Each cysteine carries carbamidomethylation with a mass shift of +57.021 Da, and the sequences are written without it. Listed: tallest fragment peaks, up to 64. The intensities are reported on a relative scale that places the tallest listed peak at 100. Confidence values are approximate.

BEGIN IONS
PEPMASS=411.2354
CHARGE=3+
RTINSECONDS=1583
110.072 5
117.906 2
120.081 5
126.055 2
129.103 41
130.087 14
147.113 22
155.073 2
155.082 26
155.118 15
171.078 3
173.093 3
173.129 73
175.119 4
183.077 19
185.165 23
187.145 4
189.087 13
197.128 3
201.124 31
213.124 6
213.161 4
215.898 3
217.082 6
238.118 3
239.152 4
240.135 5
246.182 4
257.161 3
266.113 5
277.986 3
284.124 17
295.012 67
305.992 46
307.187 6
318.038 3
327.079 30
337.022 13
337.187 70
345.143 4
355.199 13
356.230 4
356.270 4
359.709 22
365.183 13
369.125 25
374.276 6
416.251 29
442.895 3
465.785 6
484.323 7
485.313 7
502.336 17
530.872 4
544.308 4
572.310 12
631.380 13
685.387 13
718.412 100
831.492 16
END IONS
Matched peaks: [(147.113, "y(1)"), (246.182, "y(2)"), (374.276, "y(3)"), (502.336, "y(4)"), (631.380, "y(5)"), (718.412, "y(6)"), (359.709, "y(6)^2+"), (831.492, "y(7)"), (416.251, "y(7)^2+"), (465.785, "y(8)^2+"), (129.103, "y(1)-H2O"), (130.087, "y(1)-NH3"), (484.323, "y(4)-H2O"), (485.313, "y(4)-NH3"), (307.187, "y(5)-H2O^2+"), (183.077, "b(2)-H2O"), (284.124, "b(3)-H2O"), (173.093, "a(2)"), (345.143, "int. SEQ"), (356.230, "int. QKV")]
Peptide: EATVISEQKVK (confidence 0.99)
PTMs: none
Error: +1.9 ppm
Bond coverage: 8 of 10
From protein: Serum response factor-binding protein 1 (SRFBP1, Q8NEF9)
Taxon: Homo sapiens
Measured neutral mass: 1230.684 Da
Residues whose order the peaks leave open: E1-T3

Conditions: The sample was sourced from Homo sapiens. Protease used: trypsin. MS/MS fragmentation: HCD.